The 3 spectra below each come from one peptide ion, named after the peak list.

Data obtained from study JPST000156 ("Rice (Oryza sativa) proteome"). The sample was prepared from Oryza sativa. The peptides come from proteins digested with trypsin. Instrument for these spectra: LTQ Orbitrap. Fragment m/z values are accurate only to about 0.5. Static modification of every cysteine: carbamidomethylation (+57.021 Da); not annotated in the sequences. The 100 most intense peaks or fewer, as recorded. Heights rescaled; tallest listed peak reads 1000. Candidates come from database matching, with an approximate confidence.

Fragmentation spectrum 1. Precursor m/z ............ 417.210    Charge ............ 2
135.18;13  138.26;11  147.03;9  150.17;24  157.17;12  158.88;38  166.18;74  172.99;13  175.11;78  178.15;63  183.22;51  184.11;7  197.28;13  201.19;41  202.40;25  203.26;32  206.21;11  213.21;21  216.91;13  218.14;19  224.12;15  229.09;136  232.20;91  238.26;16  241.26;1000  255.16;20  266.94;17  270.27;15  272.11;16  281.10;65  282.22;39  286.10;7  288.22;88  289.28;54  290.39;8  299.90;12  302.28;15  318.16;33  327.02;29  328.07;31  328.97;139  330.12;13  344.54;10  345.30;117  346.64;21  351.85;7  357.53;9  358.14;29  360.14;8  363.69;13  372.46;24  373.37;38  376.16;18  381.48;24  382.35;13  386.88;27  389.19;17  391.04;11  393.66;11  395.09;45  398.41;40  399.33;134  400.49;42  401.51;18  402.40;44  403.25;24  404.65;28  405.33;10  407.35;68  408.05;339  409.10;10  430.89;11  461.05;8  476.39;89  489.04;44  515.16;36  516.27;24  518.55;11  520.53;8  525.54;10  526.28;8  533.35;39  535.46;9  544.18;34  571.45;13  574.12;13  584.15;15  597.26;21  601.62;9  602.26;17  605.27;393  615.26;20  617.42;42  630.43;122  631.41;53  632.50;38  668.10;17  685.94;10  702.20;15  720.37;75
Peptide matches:
  IDEMIGR, 90%
Ion assignments: y5+ 605.27, precursor-H2O++ 408.05, b2+ 229.09, y3+ 345.30, y2+ 232.20, y4+ 476.39, y1+ 175.11, y6+ 720.37, a2+ 201.19, b3+ 358.14

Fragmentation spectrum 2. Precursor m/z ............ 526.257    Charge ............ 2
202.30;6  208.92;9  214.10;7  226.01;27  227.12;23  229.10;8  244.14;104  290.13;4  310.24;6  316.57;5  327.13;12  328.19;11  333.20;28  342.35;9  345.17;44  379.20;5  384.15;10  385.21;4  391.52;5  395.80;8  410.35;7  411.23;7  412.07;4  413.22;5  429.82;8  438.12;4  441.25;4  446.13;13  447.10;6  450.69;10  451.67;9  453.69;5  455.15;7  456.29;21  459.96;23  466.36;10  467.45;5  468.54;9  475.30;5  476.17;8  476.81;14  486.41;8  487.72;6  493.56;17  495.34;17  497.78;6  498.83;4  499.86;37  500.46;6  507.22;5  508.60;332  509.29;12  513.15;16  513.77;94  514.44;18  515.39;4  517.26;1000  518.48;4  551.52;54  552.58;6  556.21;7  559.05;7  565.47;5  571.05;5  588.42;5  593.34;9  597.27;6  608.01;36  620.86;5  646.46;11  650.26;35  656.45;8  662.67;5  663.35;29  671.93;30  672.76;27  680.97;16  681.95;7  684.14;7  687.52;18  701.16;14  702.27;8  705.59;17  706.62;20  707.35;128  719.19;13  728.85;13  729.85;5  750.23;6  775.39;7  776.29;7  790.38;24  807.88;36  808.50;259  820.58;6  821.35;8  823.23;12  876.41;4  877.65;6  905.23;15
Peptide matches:
  DQTGGFLGEK, 95%
Ion assignments: precursor-H2O++ 517.26, y8+ 808.50, y7+ 707.35, b2+ 244.14, b3+ 345.17, y6+ 650.26, y3+ 333.20, b2-H2O+ 226.01, y8-H2O+ 790.38, y9-H2O++ 459.96

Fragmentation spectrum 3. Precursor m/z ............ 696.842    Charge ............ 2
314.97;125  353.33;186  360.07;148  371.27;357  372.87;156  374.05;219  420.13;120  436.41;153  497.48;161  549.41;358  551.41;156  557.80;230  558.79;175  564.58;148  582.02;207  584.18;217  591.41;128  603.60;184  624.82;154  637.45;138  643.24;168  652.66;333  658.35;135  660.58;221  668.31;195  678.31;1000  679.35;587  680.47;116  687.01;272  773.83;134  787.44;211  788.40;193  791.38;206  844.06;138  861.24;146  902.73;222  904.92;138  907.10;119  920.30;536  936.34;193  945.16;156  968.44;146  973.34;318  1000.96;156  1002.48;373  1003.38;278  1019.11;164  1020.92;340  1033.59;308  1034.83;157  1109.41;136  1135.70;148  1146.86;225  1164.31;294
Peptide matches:
  IDMIEELEAMAK, 85%
Ion assignments: y8+ 920.30, y5+ 549.41, b8+ 973.34, y9+ 1033.59, b5-H2O+ 584.18, y7+ 791.38, b3+ 360.07, y4+ 420.13